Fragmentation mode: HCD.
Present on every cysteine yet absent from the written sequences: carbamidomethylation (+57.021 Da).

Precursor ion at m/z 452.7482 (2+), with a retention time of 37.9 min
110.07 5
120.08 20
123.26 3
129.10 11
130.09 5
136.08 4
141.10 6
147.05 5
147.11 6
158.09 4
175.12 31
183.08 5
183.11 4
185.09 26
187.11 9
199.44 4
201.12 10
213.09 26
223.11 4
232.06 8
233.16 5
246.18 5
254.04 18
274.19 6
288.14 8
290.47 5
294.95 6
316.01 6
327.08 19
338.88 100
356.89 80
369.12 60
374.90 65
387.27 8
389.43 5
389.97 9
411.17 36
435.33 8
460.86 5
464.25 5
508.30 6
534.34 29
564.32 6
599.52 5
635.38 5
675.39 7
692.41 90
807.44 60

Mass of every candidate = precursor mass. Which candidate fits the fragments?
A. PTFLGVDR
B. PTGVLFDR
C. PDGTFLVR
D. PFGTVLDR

C
b and y ion matches: 2 for A, 2 for B, 7 for C and 2 for D.

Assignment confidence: high
What each peak is: 175.12 -> y1, 274.19 -> y2, 387.27 -> y3, 534.34 -> y4, 692.41 -> y6, 807.44 -> y7, 213.09 -> b2, 158.09 -> y1-NH3, 675.39 -> y6-NH3, 185.09 -> a2, 120.08 -> immonium F